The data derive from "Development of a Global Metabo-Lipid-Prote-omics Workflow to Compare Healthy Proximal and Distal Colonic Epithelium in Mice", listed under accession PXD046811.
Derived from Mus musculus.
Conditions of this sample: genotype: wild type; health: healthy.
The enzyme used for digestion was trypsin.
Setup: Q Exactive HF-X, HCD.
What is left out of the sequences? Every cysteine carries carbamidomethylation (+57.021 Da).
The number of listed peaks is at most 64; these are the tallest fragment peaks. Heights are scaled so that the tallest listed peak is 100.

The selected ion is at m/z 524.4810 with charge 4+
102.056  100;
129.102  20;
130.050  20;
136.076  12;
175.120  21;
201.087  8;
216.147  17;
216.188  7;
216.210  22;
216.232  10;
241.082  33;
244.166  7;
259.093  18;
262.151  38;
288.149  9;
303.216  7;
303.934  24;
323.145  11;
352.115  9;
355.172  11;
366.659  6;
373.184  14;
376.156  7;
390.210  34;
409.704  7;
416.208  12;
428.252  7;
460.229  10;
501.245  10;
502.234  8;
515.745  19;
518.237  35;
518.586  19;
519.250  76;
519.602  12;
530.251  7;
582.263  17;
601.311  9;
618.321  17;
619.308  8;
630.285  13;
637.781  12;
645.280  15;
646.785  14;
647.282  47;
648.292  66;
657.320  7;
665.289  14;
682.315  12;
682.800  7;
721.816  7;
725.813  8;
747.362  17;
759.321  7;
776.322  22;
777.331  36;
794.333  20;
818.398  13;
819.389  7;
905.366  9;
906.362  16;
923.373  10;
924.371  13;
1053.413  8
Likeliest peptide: RMQNDSAEN[+0.9840]ETAEGEEKR
Estimated confidence: 0.98
Mods: deamidation on N9; Formula: C80H131N27O37S; Theoretical neutral mass: 2093.8920 Da; Mass error: +1.4 ppm; Intensity explained: 28%; Bond coverage: 13 of 17; Protein match: Caldesmon 1 (Cald1, E9QA15); Protein positions: 136-153; Species: Mus musculus; Neutral mass: 2093.895 Da
Peaks accounted for: y1 = 175.120, y2 = 303.216, y5 = 618.321, y6 = 747.362, y7 = 818.398, y7(2+) = 409.704, y8(2+) = 460.229, y10(2+) = 582.263, y11(2+) = 646.785, y13(2+) = 725.813, b2 = 288.149, b3 = 416.208, b4 = 530.251, b5 = 645.280, b5(2+) = 323.145, b6(2+) = 366.659, y9-H2O(2+) = 515.745, y11-H2O(2+) = 637.781, imm(E) = 102.056